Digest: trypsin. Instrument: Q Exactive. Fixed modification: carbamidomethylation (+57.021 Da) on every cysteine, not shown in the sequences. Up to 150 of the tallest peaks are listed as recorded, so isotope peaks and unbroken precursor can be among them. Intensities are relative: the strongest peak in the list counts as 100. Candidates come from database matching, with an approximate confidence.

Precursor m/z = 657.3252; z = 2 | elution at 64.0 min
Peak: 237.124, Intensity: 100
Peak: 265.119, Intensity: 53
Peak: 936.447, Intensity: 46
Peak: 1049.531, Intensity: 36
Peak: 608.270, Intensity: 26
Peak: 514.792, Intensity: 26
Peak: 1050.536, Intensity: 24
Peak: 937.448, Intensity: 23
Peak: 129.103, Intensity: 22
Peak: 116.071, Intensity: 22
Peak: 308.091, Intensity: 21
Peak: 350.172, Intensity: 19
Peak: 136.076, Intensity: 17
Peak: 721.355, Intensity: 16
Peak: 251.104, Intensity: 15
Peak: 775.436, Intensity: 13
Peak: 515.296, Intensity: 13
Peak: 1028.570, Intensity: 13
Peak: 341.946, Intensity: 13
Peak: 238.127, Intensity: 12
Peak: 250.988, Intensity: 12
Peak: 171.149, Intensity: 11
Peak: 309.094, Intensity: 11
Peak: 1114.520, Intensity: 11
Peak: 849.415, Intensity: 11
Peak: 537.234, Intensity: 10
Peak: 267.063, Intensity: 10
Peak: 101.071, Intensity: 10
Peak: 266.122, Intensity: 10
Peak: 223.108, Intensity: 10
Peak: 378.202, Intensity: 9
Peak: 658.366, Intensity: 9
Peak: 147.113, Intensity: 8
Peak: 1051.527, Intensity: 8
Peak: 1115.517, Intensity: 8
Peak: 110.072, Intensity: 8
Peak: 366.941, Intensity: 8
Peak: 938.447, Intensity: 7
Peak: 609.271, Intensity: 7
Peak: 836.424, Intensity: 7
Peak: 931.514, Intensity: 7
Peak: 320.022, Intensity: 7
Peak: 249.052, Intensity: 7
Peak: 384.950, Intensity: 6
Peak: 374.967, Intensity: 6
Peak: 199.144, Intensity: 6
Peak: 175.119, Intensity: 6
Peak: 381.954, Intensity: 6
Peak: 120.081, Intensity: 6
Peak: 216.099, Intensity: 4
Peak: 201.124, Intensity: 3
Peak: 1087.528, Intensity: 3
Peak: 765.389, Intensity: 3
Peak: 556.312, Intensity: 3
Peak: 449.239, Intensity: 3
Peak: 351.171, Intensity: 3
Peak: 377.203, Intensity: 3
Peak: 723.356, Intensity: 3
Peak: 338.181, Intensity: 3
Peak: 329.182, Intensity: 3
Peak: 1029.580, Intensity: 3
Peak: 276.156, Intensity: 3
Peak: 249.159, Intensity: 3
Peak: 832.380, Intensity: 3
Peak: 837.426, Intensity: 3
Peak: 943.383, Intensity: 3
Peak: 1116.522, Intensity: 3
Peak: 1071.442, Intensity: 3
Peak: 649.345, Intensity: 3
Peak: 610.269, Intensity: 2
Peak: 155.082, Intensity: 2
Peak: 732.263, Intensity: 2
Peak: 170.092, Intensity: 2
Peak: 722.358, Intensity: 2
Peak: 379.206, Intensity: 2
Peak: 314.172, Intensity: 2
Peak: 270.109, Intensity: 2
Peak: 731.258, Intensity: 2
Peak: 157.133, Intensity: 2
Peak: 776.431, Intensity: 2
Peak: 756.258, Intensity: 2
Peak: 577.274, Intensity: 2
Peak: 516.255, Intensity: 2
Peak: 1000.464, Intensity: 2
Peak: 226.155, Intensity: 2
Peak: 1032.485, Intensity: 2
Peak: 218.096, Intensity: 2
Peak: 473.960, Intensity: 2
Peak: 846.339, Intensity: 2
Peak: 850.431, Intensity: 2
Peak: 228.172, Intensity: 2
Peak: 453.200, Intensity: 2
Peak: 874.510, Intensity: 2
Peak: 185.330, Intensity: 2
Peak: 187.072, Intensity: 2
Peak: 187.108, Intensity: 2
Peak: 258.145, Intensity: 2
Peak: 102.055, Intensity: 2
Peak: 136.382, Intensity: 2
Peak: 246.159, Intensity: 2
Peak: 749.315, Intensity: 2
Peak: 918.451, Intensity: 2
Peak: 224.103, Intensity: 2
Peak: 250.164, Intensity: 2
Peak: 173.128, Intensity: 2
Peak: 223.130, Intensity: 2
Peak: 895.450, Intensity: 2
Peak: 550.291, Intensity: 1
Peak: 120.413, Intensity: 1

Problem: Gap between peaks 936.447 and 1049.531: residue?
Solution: The two peaks differ by 113.084; this matches leucine or isoleucine (L/I), residue mass 113.084.

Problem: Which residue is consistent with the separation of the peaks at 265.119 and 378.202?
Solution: For a gap of 113.083, the match is leucine or isoleucine (L/I), with residue mass 113.084.

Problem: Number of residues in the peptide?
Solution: Number of residues: 11.

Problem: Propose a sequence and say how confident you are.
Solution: TYLSQIACTEK - secure

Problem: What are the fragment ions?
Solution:
- 101.07: Q immonium
- 102.06: E immonium
- 129.10: y1-H2O+
- 136.08: Y immonium
- 147.11: y1+
- 173.13: internal LS-CO
- 201.12: internal LS
- 216.10: internal SQ
- 237.12: a2+
- 238.13: a2+ isotope
- 258.15: y2-H2O+
- 265.12: b2+
- 266.12: b2+ isotope
- 276.16: y2+
- 329.18: internal LSQ
- 377.20: y3+
- 378.20: b3+
- 379.21: b3+ isotope
- 537.23: y4+
- 608.27: y5+
- 609.27: y5+ isotope
- 610.27: y5+ 2nd isotope
- 721.36: y6+
- 722.36: y6+ isotope
- 849.42: y7+
- 936.45: y8+
- 937.45: y8+ isotope
- 938.45: y8+ 2nd isotope
- 1049.53: y9+
- 1050.54: y9+ isotope